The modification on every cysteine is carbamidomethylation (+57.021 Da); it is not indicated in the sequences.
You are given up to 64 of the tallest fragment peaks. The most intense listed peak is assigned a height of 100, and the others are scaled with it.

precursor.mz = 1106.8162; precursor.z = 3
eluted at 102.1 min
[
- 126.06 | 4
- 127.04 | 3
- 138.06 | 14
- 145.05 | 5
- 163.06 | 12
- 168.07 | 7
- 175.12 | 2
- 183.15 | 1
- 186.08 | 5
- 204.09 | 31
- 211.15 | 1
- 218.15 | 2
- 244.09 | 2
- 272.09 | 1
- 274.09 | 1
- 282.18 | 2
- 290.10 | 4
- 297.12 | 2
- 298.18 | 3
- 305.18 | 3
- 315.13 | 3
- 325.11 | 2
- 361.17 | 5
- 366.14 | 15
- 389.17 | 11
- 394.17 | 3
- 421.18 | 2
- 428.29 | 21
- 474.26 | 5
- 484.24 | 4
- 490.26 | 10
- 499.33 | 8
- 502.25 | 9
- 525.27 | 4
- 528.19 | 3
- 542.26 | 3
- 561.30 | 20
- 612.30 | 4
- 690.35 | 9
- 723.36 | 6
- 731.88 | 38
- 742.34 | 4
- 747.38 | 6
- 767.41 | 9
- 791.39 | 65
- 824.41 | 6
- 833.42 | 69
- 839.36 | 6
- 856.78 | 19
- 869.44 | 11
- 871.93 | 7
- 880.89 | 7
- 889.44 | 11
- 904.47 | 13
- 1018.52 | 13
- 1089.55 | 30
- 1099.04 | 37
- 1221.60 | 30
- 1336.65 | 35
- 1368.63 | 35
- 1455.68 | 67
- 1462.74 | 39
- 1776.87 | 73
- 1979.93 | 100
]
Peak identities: y(2) 218.15; y(3) 305.18; y(5) 490.26; y(6) 561.30; y(7) 690.35; y(8) 791.39; y(9) 904.47; y(10) 1018.52; y(14) 1462.74; y(14)^2 731.88; y(15)^2 767.41; y(16)^2 824.41; b(2) 244.09; b(3) 315.13; b(5) 525.27; b(6) 612.30; y(14)-17^2 723.36; b(3)-18 297.12; b(4)-18 394.17; b(7)-17 742.34; b(14)-17 1455.68; HexNAc fragment oxonium 138.06; HexNAc-2H2O oxonium 168.07; HexNAc-H2O oxonium 186.08; HexNAc oxonium 204.09; HexHexNAc oxonium 366.14; Hex2HexNAc oxonium 528.19; Y0 1776.87; Y1 1979.93; internal PL-28 183.15; internal PL 211.15; internal APL 282.18; internal PLS 298.18
Candidates:
#1 ENAPLSFNITEAGQSAK, glycosylated (about 1541 Da of glycan, composition uncertain), taking the precursor as the M+1 isotope peak	0.90

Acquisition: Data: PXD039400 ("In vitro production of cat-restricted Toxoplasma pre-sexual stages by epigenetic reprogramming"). Organisms in this study: Homo sapiens and Toxoplasma gondii RH. The study tests whether the transcription factors AP2XII-1 and AP2XI-2 repress merozoite genes in Toxoplasma tachyzoites. Human fibroblasts were infected with an RH strain in which both factors carry auxin-inducible degrons. The cells were treated with indole-3-acetic acid for 24, 32 or 48 h or mock-treated, and whole-proteome changes were measured in three biological replicates per condition. Sample conditions: strain: RH AP2XII-1 mAID / AP2XI-2 mAID; material: infected human foreskin fibroblast cells; genotype: AP2XII-1 and AP2XI-2 conditional double knockdown (auxin-inducible degron); treatment: indole-3-acetic acid (AP2 depletion); time: 48 h; medium: DMEM with 10% fetal bovine serum. Digestion protease: trypsin. Spectra from Q Exactive HF.